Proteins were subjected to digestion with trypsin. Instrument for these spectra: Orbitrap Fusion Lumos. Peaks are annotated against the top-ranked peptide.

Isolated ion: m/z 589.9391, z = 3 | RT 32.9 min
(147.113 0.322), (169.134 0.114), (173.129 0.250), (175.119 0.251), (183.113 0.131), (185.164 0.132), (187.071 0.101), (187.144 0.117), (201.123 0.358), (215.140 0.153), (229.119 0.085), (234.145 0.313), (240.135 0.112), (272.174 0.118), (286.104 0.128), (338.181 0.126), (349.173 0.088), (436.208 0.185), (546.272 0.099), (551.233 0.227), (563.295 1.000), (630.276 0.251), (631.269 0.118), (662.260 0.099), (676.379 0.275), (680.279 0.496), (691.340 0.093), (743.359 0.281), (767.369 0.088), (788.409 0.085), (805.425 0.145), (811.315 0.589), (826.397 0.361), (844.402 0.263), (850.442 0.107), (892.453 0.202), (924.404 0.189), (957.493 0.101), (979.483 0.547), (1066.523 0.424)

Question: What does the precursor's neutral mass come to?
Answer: The neutral mass is 1766.795 Da, from (m/z − 1.00728) × 3.

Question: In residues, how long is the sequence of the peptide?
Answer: Peptide length = 15 residues.

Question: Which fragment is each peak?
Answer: 147.113: y1 | 187.144: int LT-CO | 201.123: int DL-CO | 215.140: int LT | 229.119: int DL | 234.145: y2 | 240.135: b2-NH3 | 349.173: y3 | 436.208: y4 | 551.233: y5 | 630.276: b5 | 662.260: y6-H2O | 680.279: y6 | 743.359: b6 | 811.315: y7 | 826.397: b7-H2O | 844.402: b7 | 924.404: y8 | 957.493: b8

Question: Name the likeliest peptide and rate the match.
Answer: KQEEDLTLMEDSN(+0.98)SK (prob. 0.99)

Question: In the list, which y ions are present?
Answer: y1, y2, y3, y4, y5, y6, y7 and y8.

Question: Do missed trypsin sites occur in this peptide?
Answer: Yes; the enzyme missed 1, after K1.

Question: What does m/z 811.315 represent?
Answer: m/z: 811.315 | Ion: y7 | Description: the last 7 residues (MEDSNSK), charge 1+

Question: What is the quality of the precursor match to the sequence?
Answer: We calculate m/z 589.9366, so the error is +4.2 ppm.